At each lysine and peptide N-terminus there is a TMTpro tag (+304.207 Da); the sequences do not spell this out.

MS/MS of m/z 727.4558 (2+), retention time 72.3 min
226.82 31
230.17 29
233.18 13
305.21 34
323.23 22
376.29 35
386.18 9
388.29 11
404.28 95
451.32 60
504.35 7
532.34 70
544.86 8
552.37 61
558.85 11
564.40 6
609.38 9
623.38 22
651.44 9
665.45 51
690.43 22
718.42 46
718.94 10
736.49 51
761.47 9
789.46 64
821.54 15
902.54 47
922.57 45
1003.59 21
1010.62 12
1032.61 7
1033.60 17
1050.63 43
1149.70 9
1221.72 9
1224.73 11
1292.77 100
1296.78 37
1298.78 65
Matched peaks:
m/z 305.21: intact tag
m/z 376.29: a1
m/z 386.18: internal QWA
m/z 404.28: b1
m/z 451.32: y1
m/z 504.35: a2
m/z 532.34: b2
m/z 552.37: y2
m/z 665.45: y3
m/z 690.43: a3
m/z 718.42: b3
m/z 718.94: parent-NH3^2
m/z 736.49: y4
m/z 789.46: b4
m/z 902.54: b5
m/z 922.57: y5
m/z 1003.59: b6
m/z 1032.61: y6-H2O
m/z 1033.60: y6-NH3
m/z 1050.63: y6
Peptide matches:
#1 VQWALTK [near certain, 99%]
Chemical formula: C56[13C]14H114N12[15N]4O16 | Precursor mass error: +1.4 ppm | Share of listed intensity explained: 64% | Bond coverage: 6 of 6 | Observed mass: 1452.897 Da

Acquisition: Cleaved with trypsin. The experiment used Orbitrap Fusion Lumos as its mass spectrometer.